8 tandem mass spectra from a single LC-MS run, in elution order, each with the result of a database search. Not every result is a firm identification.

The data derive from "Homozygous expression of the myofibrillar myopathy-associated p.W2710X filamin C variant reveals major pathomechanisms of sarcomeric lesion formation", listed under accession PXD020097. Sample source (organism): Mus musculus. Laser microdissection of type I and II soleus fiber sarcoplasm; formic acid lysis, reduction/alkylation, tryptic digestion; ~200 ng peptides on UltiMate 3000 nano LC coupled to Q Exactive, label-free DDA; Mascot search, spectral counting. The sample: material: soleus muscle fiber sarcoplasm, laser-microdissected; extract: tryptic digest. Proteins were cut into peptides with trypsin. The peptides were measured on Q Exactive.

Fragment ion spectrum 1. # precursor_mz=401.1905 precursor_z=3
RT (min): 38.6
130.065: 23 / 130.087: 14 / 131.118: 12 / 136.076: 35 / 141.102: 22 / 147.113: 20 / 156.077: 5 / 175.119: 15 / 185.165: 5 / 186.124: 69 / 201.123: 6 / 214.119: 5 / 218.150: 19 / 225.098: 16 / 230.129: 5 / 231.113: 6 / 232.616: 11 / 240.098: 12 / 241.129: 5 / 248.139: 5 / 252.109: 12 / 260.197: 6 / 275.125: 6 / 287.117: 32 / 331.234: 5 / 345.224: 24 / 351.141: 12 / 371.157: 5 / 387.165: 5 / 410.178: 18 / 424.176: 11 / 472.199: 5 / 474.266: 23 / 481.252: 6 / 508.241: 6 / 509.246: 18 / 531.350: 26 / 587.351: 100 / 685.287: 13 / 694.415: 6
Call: LQQFFNHHM
Confidence: more likely than not
Competing matches: none
Precursor neutral mass: 1200.550 Da
Peak identities:
- y2, 287.117
- y3, 424.176
- y7-NH3 2+, 472.199
- y5, 685.287

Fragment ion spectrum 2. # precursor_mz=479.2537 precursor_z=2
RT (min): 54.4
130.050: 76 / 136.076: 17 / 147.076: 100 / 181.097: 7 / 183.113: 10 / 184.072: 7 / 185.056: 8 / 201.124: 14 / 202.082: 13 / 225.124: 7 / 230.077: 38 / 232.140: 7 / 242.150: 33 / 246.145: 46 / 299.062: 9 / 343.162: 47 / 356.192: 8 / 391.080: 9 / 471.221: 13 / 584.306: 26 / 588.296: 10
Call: NDLQLQVQ
Confidence: almost certain
Competing matches: none
PTMs: none
Precursor error: +0.1 ppm
Precursor neutral mass: 956.493 Da
Peak identities:
- y1-NH3, 130.050
- y1, 147.076
- a2, 202.082
- b2, 230.077
- internal-LQ, 242.150
- y2, 246.145
- b3, 343.162
- y3-H2O, 356.192
- b4, 471.221
- b5, 584.306

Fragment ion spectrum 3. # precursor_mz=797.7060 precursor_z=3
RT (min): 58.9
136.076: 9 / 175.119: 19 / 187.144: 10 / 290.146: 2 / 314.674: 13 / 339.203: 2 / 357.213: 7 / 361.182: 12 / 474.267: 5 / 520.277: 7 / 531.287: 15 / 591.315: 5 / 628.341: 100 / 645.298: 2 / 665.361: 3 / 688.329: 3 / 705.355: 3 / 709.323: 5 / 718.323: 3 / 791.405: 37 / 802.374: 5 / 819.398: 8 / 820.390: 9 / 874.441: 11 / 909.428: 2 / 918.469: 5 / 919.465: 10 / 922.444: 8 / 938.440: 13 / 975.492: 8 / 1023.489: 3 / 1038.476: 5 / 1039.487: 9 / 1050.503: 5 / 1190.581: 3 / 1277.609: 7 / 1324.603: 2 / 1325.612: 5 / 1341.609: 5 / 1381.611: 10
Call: KDLYANNVMSGGTTM(ox)YPGIADR as its M+1 isotope
Confidence: about even
Competing matches: KDLYANN(deam)VMSGGTTM(ox)YPGIADR (less likely)
Precursor neutral mass: 2390.096 Da (M+1 peak)
Peak identities under the best match:
- immonium Y, 136.076
- y1, 175.119
- y2, 290.146
- y6 2+, 314.674
- b3-H2O, 339.203
- b3, 357.213
- y3, 361.182
- y4, 474.267
- b4, 520.277
- y5, 531.287
- b5, 591.315
- y6, 628.341
- b6-NH3, 688.329
- b6, 705.355
- b14-NH3 2+, 718.323
- y7, 791.405
- b7-NH3, 802.374
- b7, 819.398
- y8-CH4SO, 874.441
- b8, 918.469
- b8 isotope, 919.465
- y8, 938.440
- y9-CH4SO, 975.492
- y9, 1039.487
- y12-CH4SO, 1190.581
- y13-CH4SO, 1277.609
- y13, 1341.609

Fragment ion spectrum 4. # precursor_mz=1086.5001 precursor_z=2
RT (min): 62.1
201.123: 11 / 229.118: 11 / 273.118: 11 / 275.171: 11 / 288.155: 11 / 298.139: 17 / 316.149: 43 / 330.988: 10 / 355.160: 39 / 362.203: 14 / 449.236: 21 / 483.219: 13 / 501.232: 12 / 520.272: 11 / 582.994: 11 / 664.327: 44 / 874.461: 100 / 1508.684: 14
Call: (fo)-SLSGQYSC(cam)TATNPIGSASSGAK
Confidence: about even
Competing matches: none
Precursor neutral mass: 2170.986 Da
Peak identities:
- a2, 201.123
- b2, 229.118
- internal-SGQ, 273.118
- y3, 275.171
- a3, 288.155
- b3-H2O, 298.139
- b3, 316.149
- b4-H2O, 355.160
- y4, 362.203
- y5, 449.236
- b5-H2O, 483.219
- b5, 501.232
- y6, 520.272
- y8, 664.327
- y10, 874.461
- b14, 1508.684

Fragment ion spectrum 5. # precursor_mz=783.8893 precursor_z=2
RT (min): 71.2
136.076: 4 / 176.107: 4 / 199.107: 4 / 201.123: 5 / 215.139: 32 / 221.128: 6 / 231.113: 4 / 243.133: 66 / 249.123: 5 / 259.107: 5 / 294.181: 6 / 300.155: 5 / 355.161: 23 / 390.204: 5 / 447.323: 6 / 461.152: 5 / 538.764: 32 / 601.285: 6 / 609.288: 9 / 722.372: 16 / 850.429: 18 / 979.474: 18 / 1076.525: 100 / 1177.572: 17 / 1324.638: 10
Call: IEFTPEQIE(cam)EFK
Confidence: less likely
Competing matches: IEFTPEQIEE(cam)FK (less likely)
Precursor neutral mass: 1565.764 Da
Peak identities under the best match:
- internal-TP, 199.107
- a2, 215.139
- internal-FT-CO, 221.128
- internal-FT-H2O, 231.113
- b2, 243.133
- internal-FT, 249.123
- y2, 294.181
- internal-IE(cam), 300.155
- internal-PEQ, 355.161
- b3, 390.204
- y8 2+, 538.764
- y4, 609.288
- y5, 722.372
- y6, 850.429
- y7, 979.474
- y8, 1076.525
- y9, 1177.572
- y10, 1324.638

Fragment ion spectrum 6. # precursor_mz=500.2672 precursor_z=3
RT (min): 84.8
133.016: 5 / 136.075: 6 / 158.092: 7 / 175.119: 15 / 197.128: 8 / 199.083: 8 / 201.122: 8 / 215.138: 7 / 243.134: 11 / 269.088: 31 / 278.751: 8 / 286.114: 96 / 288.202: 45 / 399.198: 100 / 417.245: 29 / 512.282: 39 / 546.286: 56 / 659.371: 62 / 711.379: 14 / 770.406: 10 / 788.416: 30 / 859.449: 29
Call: (cam)-NNLLQAELEELR
Confidence: more likely than not
Competing matches: none
Precursor neutral mass: 1497.780 Da
Peak identities:
- y1-NH3, 158.092
- y1, 175.119
- internal-EL-CO, 215.138
- internal-EL, 243.134
- b2-NH3, 269.088
- b2, 286.114
- y2, 288.202
- b3, 399.198
- y3, 417.245
- b4, 512.282
- y4, 546.286
- y5, 659.371
- b6, 711.379
- y6-H2O, 770.406
- y6, 788.416
- y7, 859.449

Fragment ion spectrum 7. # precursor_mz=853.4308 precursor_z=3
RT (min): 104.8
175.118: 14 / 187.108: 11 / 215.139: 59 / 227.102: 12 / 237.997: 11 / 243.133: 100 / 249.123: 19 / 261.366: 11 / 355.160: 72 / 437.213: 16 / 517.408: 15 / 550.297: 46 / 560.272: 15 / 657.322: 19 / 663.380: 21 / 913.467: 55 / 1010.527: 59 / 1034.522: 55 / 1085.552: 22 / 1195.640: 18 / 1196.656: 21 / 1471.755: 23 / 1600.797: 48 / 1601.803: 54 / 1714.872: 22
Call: IEFTPEQIEEFK(cam)EAFLLFDR
Confidence: more likely than not
Competing matches: none
Precursor neutral mass: 2557.271 Da
Peak identities:
- y1, 175.118
- a2, 215.139
- internal-PE, 227.102
- b2, 243.133
- internal-FT, 249.123
- internal-PEQ, 355.160
- y3, 437.213
- y4, 550.297
- y5, 663.380
- y8, 1010.527
- y16 2+, 1034.522
- y9, 1195.640
- y11, 1471.755
- y12, 1600.797
- y12 isotope, 1601.803

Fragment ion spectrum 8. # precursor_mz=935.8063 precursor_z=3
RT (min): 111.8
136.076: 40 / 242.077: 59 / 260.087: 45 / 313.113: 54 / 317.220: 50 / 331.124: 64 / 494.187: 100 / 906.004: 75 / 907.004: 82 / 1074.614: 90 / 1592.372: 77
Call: (cam)-DSAYVTWDPPIIDGGSPIINYVVEK
Confidence: about even
Competing matches: none
Precursor neutral mass: 2804.397 Da
Peak identities:
- immonium Y, 136.076
- b2-H2O, 242.077
- b2, 260.087
- b3-H2O, 313.113
- b3, 331.124
- b4, 494.187
- y17 2+, 906.004
- y9, 1074.614